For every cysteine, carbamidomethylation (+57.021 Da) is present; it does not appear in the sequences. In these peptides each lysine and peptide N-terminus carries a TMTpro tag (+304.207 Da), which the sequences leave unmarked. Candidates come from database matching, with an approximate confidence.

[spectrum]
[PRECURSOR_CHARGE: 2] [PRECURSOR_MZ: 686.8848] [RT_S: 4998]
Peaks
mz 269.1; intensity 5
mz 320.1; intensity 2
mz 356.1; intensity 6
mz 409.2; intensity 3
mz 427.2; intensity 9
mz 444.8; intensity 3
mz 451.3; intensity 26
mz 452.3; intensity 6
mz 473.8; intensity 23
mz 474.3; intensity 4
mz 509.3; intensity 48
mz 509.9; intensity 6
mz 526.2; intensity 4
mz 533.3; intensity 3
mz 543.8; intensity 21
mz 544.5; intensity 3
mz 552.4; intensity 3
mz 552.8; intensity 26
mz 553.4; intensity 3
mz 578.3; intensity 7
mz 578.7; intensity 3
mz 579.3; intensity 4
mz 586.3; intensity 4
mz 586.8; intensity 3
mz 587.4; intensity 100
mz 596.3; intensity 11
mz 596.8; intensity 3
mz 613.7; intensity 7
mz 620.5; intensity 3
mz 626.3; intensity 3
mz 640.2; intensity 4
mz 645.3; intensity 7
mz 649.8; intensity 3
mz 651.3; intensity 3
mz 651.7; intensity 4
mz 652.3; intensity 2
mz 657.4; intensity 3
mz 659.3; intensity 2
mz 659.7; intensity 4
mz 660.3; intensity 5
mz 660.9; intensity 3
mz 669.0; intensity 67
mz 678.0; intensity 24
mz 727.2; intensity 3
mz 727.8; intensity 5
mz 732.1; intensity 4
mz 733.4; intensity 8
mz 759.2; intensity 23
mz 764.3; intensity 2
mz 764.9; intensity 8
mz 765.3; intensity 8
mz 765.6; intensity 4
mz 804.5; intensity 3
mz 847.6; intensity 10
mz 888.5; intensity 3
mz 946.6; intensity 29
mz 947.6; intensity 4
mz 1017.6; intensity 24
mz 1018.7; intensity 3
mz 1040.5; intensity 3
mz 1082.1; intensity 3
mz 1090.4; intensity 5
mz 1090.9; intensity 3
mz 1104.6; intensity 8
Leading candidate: TTLLNVASSY - high, 99%
Mods: only the fixed ones | Molecular formula: C55[13C]7H102N12[15N]2O20 | Mass error: -1.4 ppm | Intensity explained: 22% | Backbone bonds with an ion: 6 of 9 | Protein's organism: Streptomyces formicae | Precursor neutral mass: 1371.755 Da | Termini: one end was not made by the enzyme | Stretches of unproven order: T1-L3, S9-Y10
Fragment annotation: 269.1 y2 +SY | 356.1 y3 +S | 427.2 y4 +A | 526.2 y5 +V | 620.5 b3 +TTL | 733.4 b4 +L | 847.6 b5 +N | 946.6 b6 +V | 1017.6 b7 +A | 1104.6 b8 +S | 409.2 y4-H2O | 678.0 parent-H2O^2+ | 947.6 b6 M+1 | 1018.7 b7 M+1

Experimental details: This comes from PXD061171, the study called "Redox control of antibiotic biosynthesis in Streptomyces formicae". Sample from Streptomyces formicae. Recorded for this sample: material: whole-cell biomass; medium: SFM agar; time: 5 days growth. Enzymatic digestion was performed using trypsin. The instrument was Orbitrap Eclipse, and the fragmentation method was CID. Fragments were measured at unit resolution, so match them within 0.5 m/z.